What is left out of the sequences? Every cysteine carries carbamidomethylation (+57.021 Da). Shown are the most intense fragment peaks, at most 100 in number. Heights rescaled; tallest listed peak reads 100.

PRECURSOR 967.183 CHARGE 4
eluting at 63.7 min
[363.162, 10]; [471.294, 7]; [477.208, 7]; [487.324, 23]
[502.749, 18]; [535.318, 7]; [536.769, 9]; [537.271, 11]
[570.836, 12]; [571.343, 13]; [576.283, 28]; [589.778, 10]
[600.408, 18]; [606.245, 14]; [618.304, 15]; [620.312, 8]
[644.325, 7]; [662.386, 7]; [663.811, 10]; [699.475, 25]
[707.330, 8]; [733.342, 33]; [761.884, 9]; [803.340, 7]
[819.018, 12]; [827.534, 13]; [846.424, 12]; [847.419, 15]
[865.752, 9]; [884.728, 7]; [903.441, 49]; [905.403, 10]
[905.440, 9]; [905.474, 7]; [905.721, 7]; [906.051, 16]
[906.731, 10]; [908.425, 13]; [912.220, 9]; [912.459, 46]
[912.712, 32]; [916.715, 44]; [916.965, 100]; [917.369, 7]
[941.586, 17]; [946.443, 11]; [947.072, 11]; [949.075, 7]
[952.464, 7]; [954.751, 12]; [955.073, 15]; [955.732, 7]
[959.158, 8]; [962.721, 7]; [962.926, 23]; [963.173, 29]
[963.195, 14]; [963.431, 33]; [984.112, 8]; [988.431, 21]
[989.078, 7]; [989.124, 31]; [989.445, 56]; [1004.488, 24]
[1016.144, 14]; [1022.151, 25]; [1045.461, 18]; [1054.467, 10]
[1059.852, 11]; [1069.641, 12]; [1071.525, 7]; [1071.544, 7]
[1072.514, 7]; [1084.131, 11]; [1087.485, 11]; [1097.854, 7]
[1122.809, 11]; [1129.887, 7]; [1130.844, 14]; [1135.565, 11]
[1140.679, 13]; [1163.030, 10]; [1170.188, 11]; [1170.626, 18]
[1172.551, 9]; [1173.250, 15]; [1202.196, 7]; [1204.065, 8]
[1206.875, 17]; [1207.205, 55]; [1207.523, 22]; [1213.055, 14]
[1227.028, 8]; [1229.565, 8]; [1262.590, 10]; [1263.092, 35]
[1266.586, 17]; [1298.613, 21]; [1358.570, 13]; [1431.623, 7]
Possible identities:
#1 TFNNETSVMPCEDDHHLPTVQFDFTGIDDLENK [fairly high, 90%]
Chemical formula: C166H245N43O60S2
Theoretical neutral mass: 3864.6883 Da
Bond coverage: 11 of 32
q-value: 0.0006
Source protein: Replication protein A 70 kDa DNA-binding subunit (RPA1, P27694)
Residues: 279-311
Protein's organism: Homo sapiens
Order taken from the database: T1-N3, T6-Q21, D29-K33
Annotation: {"y5": 618.304, "y6": 733.342, "y7": 846.424, "y8": 903.441, "y9": 1004.488, "y9^2": 502.749, "y10^2": 576.283, "y11": 1266.586, "y12^2": 707.330, "y28^3": 1087.485, "b3": 363.162, "b4": 477.208, "b5": 606.245, "b21^2": 1227.028, "b23^3": 905.721, "b24^2": 1431.623, "b24^3": 954.751, "b25^3": 988.431, "precursor-NH3^4": 962.926, "b23^3+i": 906.051, "precursor-NH3^4+i": 963.173, "precursor-NH3^4+2i": 963.431}

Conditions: The material is from Homo sapiens. The sample was digested using trypsin.